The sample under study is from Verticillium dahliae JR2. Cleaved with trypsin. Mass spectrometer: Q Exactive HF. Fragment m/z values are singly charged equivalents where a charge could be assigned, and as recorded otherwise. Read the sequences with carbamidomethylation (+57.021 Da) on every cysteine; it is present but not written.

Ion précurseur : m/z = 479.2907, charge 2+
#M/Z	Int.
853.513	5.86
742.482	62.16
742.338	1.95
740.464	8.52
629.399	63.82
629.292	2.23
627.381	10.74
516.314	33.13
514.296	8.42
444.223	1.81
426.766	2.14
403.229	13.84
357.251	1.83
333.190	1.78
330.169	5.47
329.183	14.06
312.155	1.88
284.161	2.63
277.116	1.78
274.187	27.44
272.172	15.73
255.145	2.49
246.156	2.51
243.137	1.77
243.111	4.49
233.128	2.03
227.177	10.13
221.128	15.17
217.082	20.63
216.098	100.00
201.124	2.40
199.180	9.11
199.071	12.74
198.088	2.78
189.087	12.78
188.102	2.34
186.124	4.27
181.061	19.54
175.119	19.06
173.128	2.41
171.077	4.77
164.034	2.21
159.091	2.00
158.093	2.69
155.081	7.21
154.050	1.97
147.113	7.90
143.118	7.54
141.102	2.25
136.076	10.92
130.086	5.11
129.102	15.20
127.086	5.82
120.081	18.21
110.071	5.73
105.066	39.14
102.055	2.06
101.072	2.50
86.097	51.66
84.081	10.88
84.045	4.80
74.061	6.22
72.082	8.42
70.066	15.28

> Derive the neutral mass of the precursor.
Evaluating 2 × (m/z − 1.00728) gives 956.567 Da.

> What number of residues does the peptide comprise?
It contains 8 residues.

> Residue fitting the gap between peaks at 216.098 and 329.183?
The gap amounts to 113.085; the matching residue is leucine or isoleucine (L/I) at residue mass 113.084.

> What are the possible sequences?
SQILIEVR (confident)

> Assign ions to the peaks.
175.119,y1
274.187,y2
403.229,y3
516.314,y4
629.399,y5
742.482,y6
216.098,b2
329.183,b3
158.093,y1-NH3
853.513,y7-NH3
426.766,y7-H2O²⁺
198.088,b2-H2O
199.071,b2-NH3
312.155,b3-NH3
188.102,a2
199.180,int. IL-CO
227.177,int. IL
72.082,immonium V
84.045,immonium E-H2O
86.097,immonium L/I
101.072,immonium Q
102.055,immonium E